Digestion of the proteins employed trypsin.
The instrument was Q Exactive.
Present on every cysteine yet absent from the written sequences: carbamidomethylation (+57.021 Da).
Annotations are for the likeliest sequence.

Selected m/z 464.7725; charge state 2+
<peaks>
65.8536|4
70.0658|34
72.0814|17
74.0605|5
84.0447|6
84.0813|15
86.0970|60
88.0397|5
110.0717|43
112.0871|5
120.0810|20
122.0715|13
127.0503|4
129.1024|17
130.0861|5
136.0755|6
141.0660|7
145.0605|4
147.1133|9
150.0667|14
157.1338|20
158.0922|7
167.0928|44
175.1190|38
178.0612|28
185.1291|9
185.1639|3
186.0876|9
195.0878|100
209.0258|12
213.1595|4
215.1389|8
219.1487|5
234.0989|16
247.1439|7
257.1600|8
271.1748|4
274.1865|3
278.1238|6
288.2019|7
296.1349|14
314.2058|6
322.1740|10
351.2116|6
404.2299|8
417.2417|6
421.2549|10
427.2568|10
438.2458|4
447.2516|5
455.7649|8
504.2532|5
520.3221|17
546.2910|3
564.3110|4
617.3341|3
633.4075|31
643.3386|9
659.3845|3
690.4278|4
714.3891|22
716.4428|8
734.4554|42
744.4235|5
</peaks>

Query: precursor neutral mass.
Evaluating 2 × (m/z − 1.00728) gives 927.530 Da.

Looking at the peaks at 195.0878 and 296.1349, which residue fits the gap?
Subtraction gives 101.0471, which matches the residue mass of threonine (T) (101.0477).

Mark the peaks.
175.12 y1, 274.19 y2, 421.25 y3, 520.32 y4, 633.41 y5, 734.46 y6, 195.09 b2, 296.13 b3, 158.09 y1-NH3, 257.16 y2-NH3, 404.23 y3-NH3, 716.44 y6-H2O, 427.26 y7-H2O++, 278.12 b3-H2O, 167.09 a2, 455.76 p-H2O++, 185.16 internal LV-CO, 213.16 internal LV, 215.14 internal TL, 219.15 internal VF-CO, 247.14 internal VF, 314.21 internal TLV, 72.08 imm(V), 74.06 imm(T), 86.10 imm(L/I), 110.07 imm(H), 112.09 imm(R-NH3), 120.08 imm(F)

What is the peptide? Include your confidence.
* GHTLVFVR [0.99]